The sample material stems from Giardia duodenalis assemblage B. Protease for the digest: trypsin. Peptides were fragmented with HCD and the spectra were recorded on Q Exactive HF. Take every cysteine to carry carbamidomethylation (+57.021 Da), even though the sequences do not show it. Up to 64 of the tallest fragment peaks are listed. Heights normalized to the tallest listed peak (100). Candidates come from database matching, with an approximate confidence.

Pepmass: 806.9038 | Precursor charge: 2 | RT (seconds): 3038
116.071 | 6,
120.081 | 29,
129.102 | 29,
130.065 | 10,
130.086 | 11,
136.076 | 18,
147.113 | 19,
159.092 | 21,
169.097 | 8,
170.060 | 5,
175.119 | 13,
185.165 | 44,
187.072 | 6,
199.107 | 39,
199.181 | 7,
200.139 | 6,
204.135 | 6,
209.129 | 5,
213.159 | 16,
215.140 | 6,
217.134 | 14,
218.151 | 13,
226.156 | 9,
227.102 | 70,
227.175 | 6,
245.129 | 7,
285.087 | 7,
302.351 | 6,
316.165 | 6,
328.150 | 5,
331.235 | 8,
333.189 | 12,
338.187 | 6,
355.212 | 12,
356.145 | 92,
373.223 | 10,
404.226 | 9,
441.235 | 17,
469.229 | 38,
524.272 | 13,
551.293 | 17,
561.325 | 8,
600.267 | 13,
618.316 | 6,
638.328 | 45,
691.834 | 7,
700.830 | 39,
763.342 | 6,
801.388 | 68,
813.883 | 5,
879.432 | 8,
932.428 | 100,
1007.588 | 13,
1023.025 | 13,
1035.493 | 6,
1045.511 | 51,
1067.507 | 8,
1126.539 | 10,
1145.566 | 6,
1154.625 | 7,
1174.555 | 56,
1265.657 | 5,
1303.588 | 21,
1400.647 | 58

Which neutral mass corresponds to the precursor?
Mass (neutral) 1611.793 Da, computed as (m/z − 1.00728) × 2.

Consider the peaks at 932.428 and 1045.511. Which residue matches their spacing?
With a residue mass of 113.084, leucine or isoleucine (L/I) matches the gap of 113.083.

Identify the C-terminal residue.
Arginine (R).

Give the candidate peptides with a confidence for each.
  IVPEEIMYSFASAR [very strong]

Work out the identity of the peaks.
175.119: y1+ +R; 333.189: y3+ +SA; 404.226: y4+ +A; 551.293: y5+ +F; 638.328: y6+ +S; 801.388: y7+ +Y; 932.428: y8+ +M; 1045.511: y9+ +I; 1174.555: y10+ +E; 1303.588: y11+ +E; 1400.647: y12+ +P; 700.830: y12++; 213.159: b2+ +IV; 316.165: y3-NH3+; 185.165: a2+; 199.107: internal PE-CO; 227.102: internal PE; 245.129: internal IM; 356.145: internal PEE; 469.229: internal PEEI; 600.267: internal PEEIM; 120.081: imm(F); 136.076: imm(Y)